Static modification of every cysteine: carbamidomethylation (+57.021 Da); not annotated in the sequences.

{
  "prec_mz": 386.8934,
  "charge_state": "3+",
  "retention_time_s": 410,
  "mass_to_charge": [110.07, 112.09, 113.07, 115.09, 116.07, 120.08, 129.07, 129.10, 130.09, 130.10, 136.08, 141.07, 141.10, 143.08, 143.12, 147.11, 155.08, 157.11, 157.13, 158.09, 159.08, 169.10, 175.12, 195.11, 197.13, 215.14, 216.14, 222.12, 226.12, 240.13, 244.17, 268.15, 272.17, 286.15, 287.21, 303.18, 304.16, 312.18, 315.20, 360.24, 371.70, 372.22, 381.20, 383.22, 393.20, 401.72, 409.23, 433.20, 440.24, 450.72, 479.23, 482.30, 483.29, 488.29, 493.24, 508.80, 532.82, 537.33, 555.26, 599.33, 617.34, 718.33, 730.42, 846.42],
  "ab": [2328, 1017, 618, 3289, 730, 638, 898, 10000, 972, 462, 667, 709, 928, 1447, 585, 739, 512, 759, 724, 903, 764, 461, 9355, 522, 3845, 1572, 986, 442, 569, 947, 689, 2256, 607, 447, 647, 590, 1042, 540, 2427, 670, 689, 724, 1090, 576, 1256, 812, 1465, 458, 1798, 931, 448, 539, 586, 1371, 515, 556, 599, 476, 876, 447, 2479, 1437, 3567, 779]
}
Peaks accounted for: 175.12 (y1) | 360.24 (y3) | 488.29 (y4) | 617.34 (y5) | 730.42 (y6) | 508.80 (y9^2) | 143.08 (b2) | 157.11 (y1-H2O) | 158.09 (y1-NH3) | 599.33 (y5-H2O) | 115.09 (a2) | 112.09 (imm. R-NH3)
Ranking:
#1 AAASKLEQGKR (99%)
Mods: none
Elemental formula: C48H87N17O16
Precursor error: +5.8 ppm
Share of listed intensity explained: 31%
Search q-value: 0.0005
Source protein: General transcription factor IIF subunit 1 (Gtf2f1, Q3THK3)
Position in protein: 403-413
Species: Mus musculus
Stretches of unproven order: A3-K5, G9-K10

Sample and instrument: Sample from Mus musculus. The sample: strain: C57BL/6J; material: isolated lung alveolar type 2 cells; genotype: wild type (WT/CreERT). The protease here was trypsin. The fragmentation method was HCD, and the measurements were made on Q Exactive HF.